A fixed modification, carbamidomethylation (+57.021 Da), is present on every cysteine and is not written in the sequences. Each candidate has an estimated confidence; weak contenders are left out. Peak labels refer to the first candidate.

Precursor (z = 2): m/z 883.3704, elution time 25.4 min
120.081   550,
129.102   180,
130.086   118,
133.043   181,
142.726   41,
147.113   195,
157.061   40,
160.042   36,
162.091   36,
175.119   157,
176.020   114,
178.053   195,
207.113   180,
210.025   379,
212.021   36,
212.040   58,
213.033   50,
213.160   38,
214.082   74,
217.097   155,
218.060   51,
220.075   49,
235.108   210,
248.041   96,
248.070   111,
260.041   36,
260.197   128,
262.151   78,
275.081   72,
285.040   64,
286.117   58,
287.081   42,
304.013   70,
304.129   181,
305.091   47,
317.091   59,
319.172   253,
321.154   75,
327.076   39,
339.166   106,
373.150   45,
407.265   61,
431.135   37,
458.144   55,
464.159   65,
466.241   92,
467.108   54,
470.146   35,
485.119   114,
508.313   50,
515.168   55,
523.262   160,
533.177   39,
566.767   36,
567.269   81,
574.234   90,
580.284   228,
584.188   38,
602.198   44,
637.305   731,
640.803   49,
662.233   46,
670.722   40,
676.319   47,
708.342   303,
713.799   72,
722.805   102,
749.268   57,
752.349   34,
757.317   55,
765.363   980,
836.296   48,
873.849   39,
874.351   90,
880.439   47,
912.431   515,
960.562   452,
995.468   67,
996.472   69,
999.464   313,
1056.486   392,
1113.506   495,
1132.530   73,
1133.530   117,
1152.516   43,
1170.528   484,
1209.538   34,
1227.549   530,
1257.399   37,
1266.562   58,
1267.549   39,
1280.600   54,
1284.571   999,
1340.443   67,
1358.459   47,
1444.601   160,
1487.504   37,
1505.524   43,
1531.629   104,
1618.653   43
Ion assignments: 175.119: y1 +R | 262.151: y2 +S | 319.172: y3 +G | 466.241: y4 +F | 523.262: y5 +G | 580.284: y6 +G | 637.305: y7 +G | 708.342: y8 +A | 765.363: y9 +G | 912.431: y10 +F | 999.464: y11 +S | 1056.486: y12 +G | 1113.506: y13 +G | 1170.528: y14 +G | 1227.549: y15 +G | 1284.571: y16 +G | 1444.601: y17 +C | 722.805: y17 2+ | 1531.629: y18 +S | 1618.653: y19 +S | 235.108: b2 +FS | 1152.516: y14-H2O | 1209.538: y15-H2O | 1266.562: y16-H2O | 1267.549: y16-NH3 | 713.799: y17-H2O 2+ | 757.317: y18-H2O 2+ | 217.097: b2-H2O | 304.129: b3-H2O | 464.159: b4-H2O | 749.268: b9-H2O | 836.296: b10-H2O | 207.113: a2 | 218.060: int CG | 220.075: int SC-CO | 248.070: int SC | 275.081: int CGG | 287.081: int SCG-H2O | 305.091: int SCG | 120.081: Imm-F | 133.043: Imm-C(cam)
Shortlist: {"FSSCGGGGGSFGAGGGFGSR": "99%"}
Modified residues: only the fixed ones
Bonds covered: 19 of 19
Species: Homo sapiens
Order taken from the database: none

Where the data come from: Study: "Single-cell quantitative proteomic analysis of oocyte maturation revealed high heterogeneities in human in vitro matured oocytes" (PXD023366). The sample was prepared from Homo sapiens. Sample conditions: material: oocyte (single cell); time: metaphase II; treatment: in vitro maturation. Protein digestion was performed with trypsin. The instrument was Q Exactive HF, and the fragmentation method was HCD.